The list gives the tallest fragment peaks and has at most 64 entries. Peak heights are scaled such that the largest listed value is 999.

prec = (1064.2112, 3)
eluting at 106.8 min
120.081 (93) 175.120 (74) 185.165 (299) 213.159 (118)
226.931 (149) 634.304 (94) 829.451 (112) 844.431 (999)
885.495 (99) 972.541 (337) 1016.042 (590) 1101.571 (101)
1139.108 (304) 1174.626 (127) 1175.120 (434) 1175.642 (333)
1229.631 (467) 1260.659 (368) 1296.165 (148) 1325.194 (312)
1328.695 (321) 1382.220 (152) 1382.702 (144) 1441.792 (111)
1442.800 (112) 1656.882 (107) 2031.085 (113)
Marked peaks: immonium F at 120.08, y1+ at 175.12, a2+ at 185.17, b2+ at 213.16, y5+ at 634.30, y7+ at 844.43, y15++ at 885.50, y8+ at 972.54, y18++ at 1016.04, y9+ at 1101.57, y20++ at 1139.11, y21++ at 1174.63, y10+ at 1229.63, y23++ at 1260.66, y24++ at 1296.17, y11+ at 1328.70, y12+ at 1441.79, y12+ isotope at 1442.80, y14+ at 1656.88, y18+ at 2031.09
Best hit: LVDTNGAGDAFVGGFLSQLVQEKPIAEC[+57.0215]VR [0.99]
Mods: carbamidomethylation on C28 | Elemental formula: C140H224N38O45S | Monoisotopic mass: 3189.6128 Da | Precursor error: -0.3 ppm | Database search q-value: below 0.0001 | Taxon: Solanum lycopersicum

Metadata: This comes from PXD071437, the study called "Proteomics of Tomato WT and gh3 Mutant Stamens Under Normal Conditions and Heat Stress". Sampled organism(s): Solanum lycopersicum. Conditions of this sample: strain: Micro-Tom; material: stamens from 10 mm floral buds. Protease used: trypsin. Spectrometer: Q Exactive.